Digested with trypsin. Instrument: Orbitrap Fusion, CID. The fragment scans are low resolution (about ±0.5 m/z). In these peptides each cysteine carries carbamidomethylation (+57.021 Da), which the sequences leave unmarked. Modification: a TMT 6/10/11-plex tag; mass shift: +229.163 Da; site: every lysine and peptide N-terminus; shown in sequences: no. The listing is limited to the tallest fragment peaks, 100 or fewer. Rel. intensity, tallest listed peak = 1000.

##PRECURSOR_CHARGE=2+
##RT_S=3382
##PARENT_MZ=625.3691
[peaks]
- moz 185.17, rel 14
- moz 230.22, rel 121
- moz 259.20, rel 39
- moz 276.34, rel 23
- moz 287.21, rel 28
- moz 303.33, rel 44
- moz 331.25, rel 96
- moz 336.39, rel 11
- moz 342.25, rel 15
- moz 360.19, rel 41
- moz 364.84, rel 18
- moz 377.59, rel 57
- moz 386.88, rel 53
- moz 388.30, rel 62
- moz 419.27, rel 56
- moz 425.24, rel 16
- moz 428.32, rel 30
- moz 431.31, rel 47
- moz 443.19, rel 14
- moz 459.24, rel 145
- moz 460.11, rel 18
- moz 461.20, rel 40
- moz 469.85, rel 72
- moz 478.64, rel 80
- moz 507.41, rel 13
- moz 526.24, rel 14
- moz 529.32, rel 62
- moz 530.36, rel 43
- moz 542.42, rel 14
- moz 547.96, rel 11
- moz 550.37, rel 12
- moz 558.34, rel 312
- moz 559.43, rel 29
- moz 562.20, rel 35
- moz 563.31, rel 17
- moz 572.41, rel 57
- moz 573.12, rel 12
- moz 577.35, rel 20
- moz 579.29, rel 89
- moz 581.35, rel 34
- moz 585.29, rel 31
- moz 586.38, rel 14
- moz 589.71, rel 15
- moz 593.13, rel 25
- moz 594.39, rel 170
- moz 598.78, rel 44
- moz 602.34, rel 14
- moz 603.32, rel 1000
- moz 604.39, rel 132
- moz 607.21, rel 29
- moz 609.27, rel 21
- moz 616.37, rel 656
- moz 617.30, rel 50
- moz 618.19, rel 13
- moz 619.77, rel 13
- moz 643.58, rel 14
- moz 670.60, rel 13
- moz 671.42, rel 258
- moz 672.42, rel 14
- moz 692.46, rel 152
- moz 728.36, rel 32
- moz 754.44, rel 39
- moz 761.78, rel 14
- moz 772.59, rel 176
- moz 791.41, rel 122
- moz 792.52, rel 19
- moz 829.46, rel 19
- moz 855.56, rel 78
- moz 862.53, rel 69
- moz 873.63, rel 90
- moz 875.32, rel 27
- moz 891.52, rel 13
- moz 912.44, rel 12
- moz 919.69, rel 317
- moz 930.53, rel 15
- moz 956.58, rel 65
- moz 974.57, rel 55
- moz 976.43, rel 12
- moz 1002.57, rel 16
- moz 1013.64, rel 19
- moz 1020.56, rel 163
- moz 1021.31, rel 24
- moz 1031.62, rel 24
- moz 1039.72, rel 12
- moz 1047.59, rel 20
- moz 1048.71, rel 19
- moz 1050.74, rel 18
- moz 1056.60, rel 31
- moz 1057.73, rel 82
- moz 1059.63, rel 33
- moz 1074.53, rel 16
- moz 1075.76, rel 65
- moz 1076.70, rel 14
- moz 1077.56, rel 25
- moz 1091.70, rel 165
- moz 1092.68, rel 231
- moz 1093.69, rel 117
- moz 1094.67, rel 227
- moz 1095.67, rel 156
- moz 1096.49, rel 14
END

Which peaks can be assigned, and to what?
259.20: y2-NH3 | 276.34: y2 | 303.33: a1 | 331.25: b1 | 388.30: b2 | 431.31: a3 | 459.24: b3 | 460.11: b3 isotope | 461.20: y4-NH3 | 558.34: b4 | 559.43: b4 isotope | 579.29: y5 | 616.37: prec-H2O^2+ | 671.42: b5 | 672.42: b5 isotope | 692.46: y6 | 754.44: b6-H2O | 772.59: b6 | 791.41: y7 | 792.52: y7 isotope | 855.56: b7-H2O | 862.53: y8 | 873.63: b7 | 919.69: y9 | 956.58: b8-H2O | 974.57: b8 | 1057.73: b9-H2O | 1075.76: b9 | 1076.70: b9 isotope

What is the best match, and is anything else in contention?
TGAVITTTTR 99%

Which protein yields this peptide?
PAS domain S-box protein (PAPYR_6182, A0ABQ8UHE1), residues 1097 to 1106.